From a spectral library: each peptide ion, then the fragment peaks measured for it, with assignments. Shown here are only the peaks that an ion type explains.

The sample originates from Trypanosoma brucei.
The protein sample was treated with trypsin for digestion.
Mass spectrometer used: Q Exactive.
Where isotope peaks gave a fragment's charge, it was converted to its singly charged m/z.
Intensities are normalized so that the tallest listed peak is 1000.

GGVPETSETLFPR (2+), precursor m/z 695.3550
102.06(25) imm E;
120.08(83) imm F;
169.13(50) internal-VP-28;
175.12(73) y1;
197.13(23) internal-VP;
199.11(233) internal-PE-28;
214.12(37) b3;
227.10(296) internal-PE;
255.15(29) y2-17;
272.17(221) y2;
328.15(89) internal-PET;
419.24(101) y3;
467.24(26) y8-17^2;
532.33(43) y4;
544.23(21) internal-PETSE;
633.37(130) y5;
762.41(97) y6;
832.41(55) y7-17;
849.45(240) y7;
932.49(39) y8-18;
950.49(612) y8;
1061.52(22) y9-18;
1079.54(229) y9;
1158.58(284) y10-18;
1176.59(1000) y10
Chance of being right: 0.99

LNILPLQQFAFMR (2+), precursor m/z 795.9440
120.08(22) imm F;
175.12(27) y1;
183.15(31) internal-LP-28;
200.14(34) a2;
211.11(30) b2-17;
211.14(24) internal-LP;
228.13(622) b2;
313.22(33) a3;
339.20(23) internal-PLQ;
341.22(296) b3;
453.23(13) y3;
454.30(11) b4;
467.26(17) internal-PLQQ;
524.27(23) y4;
625.84(20) y10^2;
671.33(22) y5;
799.40(52) y6;
927.45(80) y7;
1040.53(33) y8;
1120.55(15) y9-17;
1137.59(1000) y9;
1250.68(91) y10
Chance of being right: 0.99

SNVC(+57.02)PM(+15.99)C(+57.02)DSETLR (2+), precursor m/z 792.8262
133.04(40) imm C(cam);
175.12(118) y1;
185.06(32) b2-17;
202.08(725) b2;
273.16(27) a3;
301.15(454) b3;
605.32(109) y5;
880.39(71) y7;
1060.47(727) y9-64;
1124.47(1000) y9;
1284.50(181) y10
Chance of being right: 0.99

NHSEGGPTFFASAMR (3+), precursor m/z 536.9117
102.06(67) imm E;
104.05(70) imm M;
110.07(88) imm H;
120.08(1000) imm F;
175.12(203) y1;
252.11(86) b2;
464.23(192) y4;
535.26(463) y5;
582.23(156) b6;
682.34(279) y6;
762.32(130) b8-18;
780.33(61) b8;
829.41(77) y7
Chance of being right: 0.99

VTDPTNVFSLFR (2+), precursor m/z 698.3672
120.08(181) imm F;
171.11(61) internal-PT-28;
173.13(185) a2;
175.12(124) y1;
183.11(72) b2-18;
185.09(41) internal-DP-28;
199.11(80) internal-PT;
201.12(130) b2;
213.09(29) internal-DP;
219.15(81) internal-VF-28;
247.14(37) internal-VF;
295.14(35) internal-PTN-18;
298.14(110) b3-18;
313.15(52) internal-PTN;
322.19(57) y2;
412.22(51) internal-PTNV;
435.27(21) y3;
522.30(158) y4;
532.28(37) y9-17^2;
669.37(527) y5;
768.44(183) y6;
882.48(323) y7;
983.53(186) y8;
1080.59(1000) y9;
1195.61(248) y10;
1296.66(30) y11
Chance of being right: 0.99

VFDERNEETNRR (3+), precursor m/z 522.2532
102.06(32) imm E;
112.09(15) imm R-17;
120.08(78) imm F;
175.12(125) y1;
219.15(40) a2;
273.66(34) y4^2;
459.72(14) y7^2;
489.23(28) y11^3;
529.26(11) y8-17^2;
602.29(40) y9^2;
650.81(12) y10-18^2;
675.35(19) y5;
733.34(29) y11^2;
890.39(11) b7;
1186.56(27) y9-17;
1203.59(226) y9;
1301.58(64) y10-17;
1448.65(63) y11-17;
1564.75(1000) p
Chance of being right: 0.99